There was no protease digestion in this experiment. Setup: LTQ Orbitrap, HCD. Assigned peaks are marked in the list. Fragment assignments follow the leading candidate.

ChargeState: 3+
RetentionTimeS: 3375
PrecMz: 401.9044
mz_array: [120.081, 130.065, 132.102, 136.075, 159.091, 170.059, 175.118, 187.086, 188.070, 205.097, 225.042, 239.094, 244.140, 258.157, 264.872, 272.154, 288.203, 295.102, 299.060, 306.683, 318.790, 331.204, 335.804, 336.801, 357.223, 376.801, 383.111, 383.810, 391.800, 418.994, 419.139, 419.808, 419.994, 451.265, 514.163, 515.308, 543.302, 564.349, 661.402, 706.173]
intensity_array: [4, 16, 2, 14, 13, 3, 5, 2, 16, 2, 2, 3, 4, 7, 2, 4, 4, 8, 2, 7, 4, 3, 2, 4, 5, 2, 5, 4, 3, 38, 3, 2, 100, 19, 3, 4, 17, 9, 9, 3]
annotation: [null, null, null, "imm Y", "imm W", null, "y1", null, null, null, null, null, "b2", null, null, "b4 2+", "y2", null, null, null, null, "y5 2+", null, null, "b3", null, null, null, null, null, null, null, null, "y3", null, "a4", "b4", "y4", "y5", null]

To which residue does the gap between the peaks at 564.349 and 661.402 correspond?
For a gap of 97.053, the match is proline (P), with residue mass 97.053.

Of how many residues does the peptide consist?
Its length is 9 residues.

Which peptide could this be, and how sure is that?
SRIWPLYLR (99%)

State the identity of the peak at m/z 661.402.
At m/z 661.402 the ion is y5, which denotes the last 5 residues (PLYLR), charge 1+.

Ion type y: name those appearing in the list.
y1, y2, y3, y4 and y5.

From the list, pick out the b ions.
b2, b3 and b4.